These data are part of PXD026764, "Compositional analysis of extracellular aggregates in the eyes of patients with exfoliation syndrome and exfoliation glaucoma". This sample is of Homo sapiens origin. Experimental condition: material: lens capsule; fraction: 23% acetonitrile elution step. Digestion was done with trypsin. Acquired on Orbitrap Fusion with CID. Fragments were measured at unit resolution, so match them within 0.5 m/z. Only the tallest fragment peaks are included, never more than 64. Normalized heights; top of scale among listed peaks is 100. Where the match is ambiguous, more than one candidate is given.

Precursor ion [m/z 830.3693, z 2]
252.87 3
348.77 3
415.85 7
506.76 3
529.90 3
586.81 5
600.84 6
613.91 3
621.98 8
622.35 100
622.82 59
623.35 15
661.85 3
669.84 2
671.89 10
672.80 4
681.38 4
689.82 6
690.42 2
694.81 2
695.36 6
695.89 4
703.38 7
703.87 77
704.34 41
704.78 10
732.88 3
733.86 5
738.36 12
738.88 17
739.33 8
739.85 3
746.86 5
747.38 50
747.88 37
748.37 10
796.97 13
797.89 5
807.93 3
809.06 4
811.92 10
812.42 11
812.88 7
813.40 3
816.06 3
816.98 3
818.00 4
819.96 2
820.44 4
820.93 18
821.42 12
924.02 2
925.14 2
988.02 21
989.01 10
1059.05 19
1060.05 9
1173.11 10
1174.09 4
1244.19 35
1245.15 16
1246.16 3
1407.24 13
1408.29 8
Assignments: 252.87 -> y2 +SF; 415.85 -> y3 +Y; 600.84 -> y5 +NA; 671.89 -> y6 +A; 661.85 -> b4; 988.02 -> b6 +YY; 1059.05 -> b7 +A; 1173.11 -> b8 +N; 1244.19 -> b9 +A; 1407.24 -> b10 +Y; 818.00 -> y7-NH3; 529.90 -> b3-H2O; 807.93 -> b5-NH3; 796.97 -> a5; 820.93 -> p-H2O^2; 672.80 -> y6+i; 989.01 -> b6+i; 1060.05 -> b7+i; 1174.09 -> b8+i; 1245.15 -> b9+i; 1408.29 -> b10+i
Ranked matches:
* (tmt)-GTC(cam)NYYANAYSF [leaning]